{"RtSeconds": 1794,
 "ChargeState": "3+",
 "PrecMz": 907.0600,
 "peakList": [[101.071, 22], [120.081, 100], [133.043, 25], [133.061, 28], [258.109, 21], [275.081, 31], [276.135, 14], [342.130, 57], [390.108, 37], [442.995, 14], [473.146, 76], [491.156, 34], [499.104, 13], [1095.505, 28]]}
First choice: C(+57.02)NDTIPEDFQEFQTQSFDRLDN (0.60)
Measured neutral mass: 2718.158 Da
Fragment annotation: 101.071 = Imm-Q | 120.081 = Imm-F | 133.043 = a1 | 133.061 = y1 | 258.109 = internal QE | 275.081 = b2 | 276.135 = internal FQ | 342.130 = internal PED | 390.108 = b3 | 473.146 = b4-H2O | 491.156 = b4 | 1095.505 = y9

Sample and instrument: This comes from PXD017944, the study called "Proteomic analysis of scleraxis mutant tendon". Organism of origin: Mus musculus. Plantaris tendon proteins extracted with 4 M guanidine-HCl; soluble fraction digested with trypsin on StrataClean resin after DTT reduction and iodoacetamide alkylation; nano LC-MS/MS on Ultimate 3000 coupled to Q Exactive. Sample details: material: plantaris tendon; genotype: wild type; treatment: mechanical overload; time: 14 days overload; extract: 4 M guanidine-HCl soluble fraction. Digestion of the proteins employed trypsin. Measurements were performed with Q Exactive as the instrument.